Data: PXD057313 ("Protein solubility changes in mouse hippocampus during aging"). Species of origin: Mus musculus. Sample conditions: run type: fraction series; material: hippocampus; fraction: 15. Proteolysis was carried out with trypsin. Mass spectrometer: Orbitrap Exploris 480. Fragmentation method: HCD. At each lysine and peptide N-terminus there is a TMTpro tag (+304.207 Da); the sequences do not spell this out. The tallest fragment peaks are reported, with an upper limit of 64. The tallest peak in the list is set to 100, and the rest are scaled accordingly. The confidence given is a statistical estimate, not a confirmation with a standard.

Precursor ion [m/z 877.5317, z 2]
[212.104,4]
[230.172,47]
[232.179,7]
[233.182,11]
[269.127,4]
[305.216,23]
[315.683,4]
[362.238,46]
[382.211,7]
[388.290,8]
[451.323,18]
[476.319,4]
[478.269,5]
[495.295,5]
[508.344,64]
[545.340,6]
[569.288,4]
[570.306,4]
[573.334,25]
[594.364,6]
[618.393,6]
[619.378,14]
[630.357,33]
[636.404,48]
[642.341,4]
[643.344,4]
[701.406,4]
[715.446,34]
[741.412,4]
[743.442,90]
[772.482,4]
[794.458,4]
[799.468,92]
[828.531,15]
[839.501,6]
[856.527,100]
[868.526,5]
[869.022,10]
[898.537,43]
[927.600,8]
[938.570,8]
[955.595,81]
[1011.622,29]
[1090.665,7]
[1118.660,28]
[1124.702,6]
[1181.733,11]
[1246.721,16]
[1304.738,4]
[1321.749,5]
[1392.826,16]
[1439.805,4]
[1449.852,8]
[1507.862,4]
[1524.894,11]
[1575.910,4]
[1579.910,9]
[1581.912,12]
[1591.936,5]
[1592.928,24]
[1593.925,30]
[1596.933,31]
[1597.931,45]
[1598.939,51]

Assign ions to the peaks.
- b6, 856.527
- y4, 799.468
- b5, 743.442
- b7, 955.595
- y2, 508.344
- y3, 636.404
- b1, 362.238
- y5, 898.537
- a5, 715.446
- b4, 630.357
- y6, 1011.622
- b8, 1118.660
- b3, 573.334
- intact tag, 305.216
- y1, 451.323
- b9, 1246.721
- y10, 1392.826
- a6, 828.531
- y3-NH3, 619.378
- y8, 1181.733
- prec-NH3²⁺, 869.022
- b7-NH3, 938.570
- a7, 927.600
- a8, 1090.665
- int. PNGL, 382.211
- y7, 1124.702
- b6-NH3, 839.501
- a3, 545.340
- y3-H2O, 618.393
- int. PNGLLV, 594.364
- prec-H2O²⁺, 868.526
- int. PNGLL, 495.295
- int. PNG, 269.127
- int. PN, 212.104

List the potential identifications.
{"GPNGLLVYQGK": "99%"}

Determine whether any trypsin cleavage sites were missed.
None present.

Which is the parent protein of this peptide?
NADH-cytochrome b5 reductase 3 (Cyb5r3, Q9DCN2), residues 144 to 154.

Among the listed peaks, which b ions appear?
b1, b3, b4, b5, b6, b7, b8 and b9.